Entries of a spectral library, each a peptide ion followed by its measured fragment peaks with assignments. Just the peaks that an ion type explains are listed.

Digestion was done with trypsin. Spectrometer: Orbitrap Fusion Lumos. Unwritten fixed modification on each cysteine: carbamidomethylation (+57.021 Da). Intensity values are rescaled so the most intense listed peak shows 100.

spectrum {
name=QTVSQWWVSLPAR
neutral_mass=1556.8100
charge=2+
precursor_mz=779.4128
Product m/z & RA & ion \\
828.470 & 100.0 & y_7+ \\
1014.549 & 91.5 & y_8+ \\
1229.641 & 84.4 & y_10+ \\
343.208 & 53.1 & y_3+ \\
642.392 & 52.2 & y_6+ \\
543.323 & 51.9 & y_5+ \\
1328.709 & 45.6 & y_11+ \\
212.103 & 32.3 & b_2-H2O+ \\
1142.607 & 26.9 & y_9+ \\
326.181 & 19.7 & y_3-NH3+ \\
311.170 & 19.5 & b_3-H2O+ \\
230.112 & 16.1 & b_2+ \\
713.330 & 15.5 & b_6-NH3+ \\
216.097 & 15.1 & int SQ \\
175.118 & 13.0 & y_1+ \\
398.203 & 10.2 & b_4-H2O+ \\
526.263 & 9.5 & b_5-H2O+ \\
101.071 & 9.2 & a_1+ \\
329.182 & 9.2 & b_3+ \\
202.118 & 8.8 & a_2+ \\
399.189 & 8.1 & b_4-NH3+ \\
1125.586 & 8.0 & y_9-NH3+ \\
1212.617 & 6.9 & y_10-NH3+ \\
402.176 & 6.6 & int SQW \\
159.092 & 6.5 & imm. W \\
169.097 & 6.1 & int PA \\
213.086 & 5.2 & b_2-NH3+ \\
187.107 & 5.0 & int VS \\
527.245 & 5.0 & b_5-NH3+ \\
312.155 & 4.9 & b_3-NH3+ \\
439.264 & 4.4 & y_4-NH3+ \\
373.167 & 3.8 & int WW \\
525.311 & 3.7 & y_5-H2O+ \\
}
Match confidence: 99%

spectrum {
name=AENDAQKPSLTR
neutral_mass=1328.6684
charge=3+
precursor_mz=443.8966
Product m/z & RA & ion \\
573.334 & 100.0 & y_5+ \\
173.092 & 29.6 & a_2+ \\
701.430 & 26.1 & y_6+ \\
1129.594 & 19.8 & y_10+ \\
175.119 & 14.5 & y_1+ \\
201.087 & 13.7 & b_2+ \\
900.525 & 13.3 & y_8+ \\
230.076 & 12.4 & int ND \\
102.055 & 11.0 & imm. E \\
829.489 & 9.8 & y_7+ \\
476.282 & 9.3 & y_4+ \\
1112.570 & 8.4 & y_10-NH3+ \\
1015.550 & 8.3 & y_9+ \\
301.112 & 7.4 & int NDA \\
1240.623 & 5.8 & y_11-H2O+ \\
812.462 & 5.6 & y_7-NH3+ \\
412.145 & 3.3 & b_4-H2O+ \\
556.307 & 3.2 & y_5-NH3+ \\
101.071 & 3.1 & imm. Q \\
202.081 & 3.1 & int ND-CO \\
200.103 & 2.8 & int AQ \\
555.326 & 2.8 & y_5-H2O+ \\
389.249 & 2.4 & y_3+ \\
629.816 & 2.3 & y_11++ \\
158.092 & 2.0 & y_1-NH3+ \\
159.076 & 1.8 & int DA-CO \\
315.128 & 1.6 & b_3+ \\
429.171 & 1.5 & int NDAQ \\
187.070 & 1.4 & int DA \\
}
Match confidence: 99%